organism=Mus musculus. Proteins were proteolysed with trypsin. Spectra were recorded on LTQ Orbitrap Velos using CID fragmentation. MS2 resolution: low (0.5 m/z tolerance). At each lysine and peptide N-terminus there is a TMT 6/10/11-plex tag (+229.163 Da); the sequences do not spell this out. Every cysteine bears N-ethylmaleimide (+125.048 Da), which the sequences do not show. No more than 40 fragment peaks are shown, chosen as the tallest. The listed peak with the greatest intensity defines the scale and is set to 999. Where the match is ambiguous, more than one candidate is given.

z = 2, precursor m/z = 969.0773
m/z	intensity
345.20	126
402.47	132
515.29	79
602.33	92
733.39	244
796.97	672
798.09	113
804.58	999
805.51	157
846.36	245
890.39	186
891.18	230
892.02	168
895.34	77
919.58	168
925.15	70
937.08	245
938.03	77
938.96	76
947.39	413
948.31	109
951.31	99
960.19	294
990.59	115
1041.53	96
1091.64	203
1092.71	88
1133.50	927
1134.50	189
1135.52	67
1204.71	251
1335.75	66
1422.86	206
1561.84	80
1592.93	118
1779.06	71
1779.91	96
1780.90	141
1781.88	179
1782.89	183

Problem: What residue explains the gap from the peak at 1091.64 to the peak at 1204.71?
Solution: The spacing comes out at 113.07. That corresponds to leucine or isoleucine (L/I), residue mass 113.08.

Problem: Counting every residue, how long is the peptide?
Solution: Number of residues: 12.

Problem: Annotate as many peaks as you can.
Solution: y3 +AKK (804.58); y4 +D (919.58); y5 +A (990.59); y6 +T (1091.64); y7 +L (1204.71); y8 +M (1335.75); y9 +S (1422.86); y11 +GI (1592.93); y11^2 (796.97); b1 +D (345.20); b3 +GI (515.29); b4 +S (602.33); b5 +M (733.39); b6 +L (846.36); b7 +T (947.39); b9 +AD (1133.50); b11 +AK (1561.84); precursor-H2O^2 (960.19); y3 iso1 (805.51); b7 iso1 (948.31); y6 iso1 (1092.71); b9 iso1 (1134.50)

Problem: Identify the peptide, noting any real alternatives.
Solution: {"DGISMLTADAKK": "firm"}

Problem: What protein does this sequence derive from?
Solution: Junctional adhesion molecule A (F11r, O88792), residues 168 to 179.

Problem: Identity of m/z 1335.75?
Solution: You are looking at y8 at m/z 1335.75, which corresponds to the last 8 residues (MLTADAKK), charge 1+.

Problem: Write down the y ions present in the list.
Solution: y3, y4, y5, y6, y7, y8, y9 and y11.